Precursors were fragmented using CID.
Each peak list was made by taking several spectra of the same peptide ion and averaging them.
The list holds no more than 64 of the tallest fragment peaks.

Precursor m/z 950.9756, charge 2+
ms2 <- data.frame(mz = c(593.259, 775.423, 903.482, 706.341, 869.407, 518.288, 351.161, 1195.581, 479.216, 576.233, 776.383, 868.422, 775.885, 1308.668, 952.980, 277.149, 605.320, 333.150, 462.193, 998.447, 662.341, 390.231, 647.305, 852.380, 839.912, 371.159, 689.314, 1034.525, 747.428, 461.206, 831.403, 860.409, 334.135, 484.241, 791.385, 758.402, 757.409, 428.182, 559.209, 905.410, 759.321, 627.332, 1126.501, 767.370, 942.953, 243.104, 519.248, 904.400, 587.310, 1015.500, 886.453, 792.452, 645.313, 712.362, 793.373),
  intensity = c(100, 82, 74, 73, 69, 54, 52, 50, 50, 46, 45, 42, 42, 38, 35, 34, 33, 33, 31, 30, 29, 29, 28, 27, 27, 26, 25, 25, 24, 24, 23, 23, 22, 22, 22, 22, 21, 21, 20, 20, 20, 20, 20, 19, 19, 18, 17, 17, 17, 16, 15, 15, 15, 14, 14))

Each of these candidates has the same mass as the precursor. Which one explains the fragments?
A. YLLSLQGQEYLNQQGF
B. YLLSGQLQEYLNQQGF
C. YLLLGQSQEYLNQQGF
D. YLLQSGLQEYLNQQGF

D, namely YLLQSGLQEYLNQQGF. Looking at matched b and y ions, we get 13 for A, 14 for B, 13 for C and 16 for D.

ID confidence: very strong, 99%
Explained peaks:
int(NQ)	243.104
b2	277.149
y3-H2O	333.150
y3-NH3	334.135
y3	351.161
int(NQQ)	371.159
b3	390.231
int(NQQG)	428.182
y4-H2O	461.206
y4-NH3	462.193
y4	479.216
int(LNQQ)	484.241
b4	518.288
int(YLNQ)	519.248
y5-NH3	576.233
b5-H2O	587.310
y5	593.259
b5	605.320
b6-NH3	645.313
b6	662.341
y6-NH3	689.314
y6	706.341
a7	747.428
b7-H2O	757.409
b7-NH3	758.402
b7	775.423
y7-NH3	852.380
y7	869.407
b8-NH3	886.453
b8	903.482
y8	998.447
b9-NH3	1015.500
y9	1126.501
b10	1195.581
b11	1308.668